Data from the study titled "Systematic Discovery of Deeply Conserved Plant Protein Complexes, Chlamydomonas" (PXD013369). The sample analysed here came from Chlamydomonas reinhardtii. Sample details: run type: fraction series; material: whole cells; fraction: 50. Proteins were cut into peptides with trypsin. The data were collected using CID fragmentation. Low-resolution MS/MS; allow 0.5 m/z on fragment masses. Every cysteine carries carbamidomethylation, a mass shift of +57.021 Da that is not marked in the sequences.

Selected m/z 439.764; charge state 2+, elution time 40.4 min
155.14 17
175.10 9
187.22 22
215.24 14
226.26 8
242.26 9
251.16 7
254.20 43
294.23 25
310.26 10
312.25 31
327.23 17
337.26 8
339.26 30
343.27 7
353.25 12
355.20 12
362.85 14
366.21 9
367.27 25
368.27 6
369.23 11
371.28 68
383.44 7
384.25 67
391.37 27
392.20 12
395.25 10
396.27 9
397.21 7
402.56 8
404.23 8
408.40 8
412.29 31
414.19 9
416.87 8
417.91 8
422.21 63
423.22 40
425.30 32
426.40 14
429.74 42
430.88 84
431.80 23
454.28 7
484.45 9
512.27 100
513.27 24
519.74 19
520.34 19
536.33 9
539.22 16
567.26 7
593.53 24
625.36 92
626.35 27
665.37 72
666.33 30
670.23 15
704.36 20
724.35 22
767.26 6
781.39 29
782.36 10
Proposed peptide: PGVLSLHR, 99%
Modifications: none | Molecular formula: C39H67N13O10 | Monoisotopic mass: 877.5134 Da | Explained intensity: 44% | Bonds covered: 7 of 7 | Protein: Uncharacterized protein (CHLRE_16g695900v5, A0A2K3CS96) | Position in protein: 66-73 | Species: Chlamydomonas reinhardtii | Peptide ends: one end was not made by the enzyme
Peak assignments: y4 (512.27), y5 (625.36), precursor-H2O^2+ (430.88), b3 (254.20), y3 (425.30), y2 (312.25), y7 (781.39), y7^2+ (391.37), y5 isotope (626.35), b4 (367.27), y2-H2O (294.23), y4 isotope (513.27), y6 (724.35), b7 (704.36), b2 (155.14), y6^2+ (362.85), y7 isotope (782.36), y1 (175.10), a3 (226.26), b5 (454.28), b6 (567.26), b4 isotope (368.27)